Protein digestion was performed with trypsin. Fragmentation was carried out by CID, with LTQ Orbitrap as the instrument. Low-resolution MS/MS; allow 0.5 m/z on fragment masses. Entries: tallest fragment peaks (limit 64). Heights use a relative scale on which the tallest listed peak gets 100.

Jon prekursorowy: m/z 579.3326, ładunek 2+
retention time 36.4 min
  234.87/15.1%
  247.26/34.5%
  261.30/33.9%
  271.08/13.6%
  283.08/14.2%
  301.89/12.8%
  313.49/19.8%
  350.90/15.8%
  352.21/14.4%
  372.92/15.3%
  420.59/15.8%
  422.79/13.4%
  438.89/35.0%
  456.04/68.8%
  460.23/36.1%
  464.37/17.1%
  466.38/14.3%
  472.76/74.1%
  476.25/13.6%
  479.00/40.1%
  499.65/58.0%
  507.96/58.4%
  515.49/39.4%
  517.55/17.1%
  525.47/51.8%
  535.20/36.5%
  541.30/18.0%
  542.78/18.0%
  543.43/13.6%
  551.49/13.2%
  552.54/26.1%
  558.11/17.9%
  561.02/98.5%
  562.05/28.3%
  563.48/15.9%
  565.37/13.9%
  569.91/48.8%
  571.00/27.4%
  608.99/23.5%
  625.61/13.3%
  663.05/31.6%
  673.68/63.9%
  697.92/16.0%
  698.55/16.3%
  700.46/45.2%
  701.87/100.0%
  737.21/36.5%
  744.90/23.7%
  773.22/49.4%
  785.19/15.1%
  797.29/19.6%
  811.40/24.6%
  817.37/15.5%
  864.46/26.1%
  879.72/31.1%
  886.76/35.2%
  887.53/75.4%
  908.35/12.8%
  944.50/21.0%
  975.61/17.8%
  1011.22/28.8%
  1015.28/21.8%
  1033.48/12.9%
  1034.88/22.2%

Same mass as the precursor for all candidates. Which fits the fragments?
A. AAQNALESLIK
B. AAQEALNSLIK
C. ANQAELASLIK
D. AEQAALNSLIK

Option: A; peptide: AAQNALESLIK. The b and y ion matches total 13 for A, 10 for B, 8 for C and 7 for D.

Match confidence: confident, 99%
Ions assigned: b3 271.08; y3 372.92; b5 456.04; y4 460.23; precursor-H2O++ 569.91; y7 773.22; b8 785.19; y8 887.53; b10 1011.22; y9 1015.28